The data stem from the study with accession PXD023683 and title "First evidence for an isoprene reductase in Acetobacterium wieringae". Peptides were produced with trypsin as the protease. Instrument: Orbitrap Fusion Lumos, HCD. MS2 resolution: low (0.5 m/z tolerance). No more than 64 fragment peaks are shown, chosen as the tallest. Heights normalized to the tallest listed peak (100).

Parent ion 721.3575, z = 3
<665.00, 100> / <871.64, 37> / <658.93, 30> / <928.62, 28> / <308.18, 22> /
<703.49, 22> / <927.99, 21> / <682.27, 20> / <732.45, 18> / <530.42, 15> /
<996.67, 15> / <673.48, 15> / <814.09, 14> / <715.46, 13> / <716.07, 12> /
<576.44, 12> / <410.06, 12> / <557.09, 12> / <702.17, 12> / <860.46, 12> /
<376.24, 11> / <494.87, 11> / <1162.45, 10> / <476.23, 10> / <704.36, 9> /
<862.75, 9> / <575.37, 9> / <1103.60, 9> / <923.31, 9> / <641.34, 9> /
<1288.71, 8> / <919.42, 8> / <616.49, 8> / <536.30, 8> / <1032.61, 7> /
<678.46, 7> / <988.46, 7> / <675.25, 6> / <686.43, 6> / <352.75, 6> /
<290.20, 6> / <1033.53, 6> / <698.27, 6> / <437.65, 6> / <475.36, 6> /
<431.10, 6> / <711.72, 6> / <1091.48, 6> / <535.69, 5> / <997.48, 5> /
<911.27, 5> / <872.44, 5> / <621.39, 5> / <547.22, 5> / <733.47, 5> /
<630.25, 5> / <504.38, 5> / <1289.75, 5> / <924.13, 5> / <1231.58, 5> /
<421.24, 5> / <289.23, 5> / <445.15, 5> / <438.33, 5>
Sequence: AVHLDSHNGGAAGDKGVSINDK
Match probability: 0.99
Mods: none
Elemental formula: C89H144N30O33
Calculated monoisotopic mass: 2161.0512 Da
Precursor mass error: -0.2 ppm
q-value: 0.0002
Peak assignments:
| m/z | ion |
|---|---|
| 665.00 | y20 3+ |
| 871.64 | y18 2+ |
| 308.18 | b3 |
| 927.99 | y19 2+ |
| 732.45 | y7 |
| 530.42 | b11 2+ |
| 996.67 | y20 2+ |
| 814.09 | y17 2+ |
| 716.07 | b15 2+ |
| 576.44 | y5 |
| 702.17 | y15 2+ |
| 860.46 | y8 |
| 376.24 | y3 |
| 494.87 | b10 2+ |
| 1103.60 | y11 |
| 1288.71 | y14 |
| 616.49 | y13 2+ |
| 536.30 | b5 |
| 1032.61 | y10 |
| 988.46 | b10 |
| 290.20 | b3-H2O |
| 733.47 | y7 isotope |
| 1289.75 | y14 isotope |
| 1231.58 | y13 |
| 421.24 | b4 |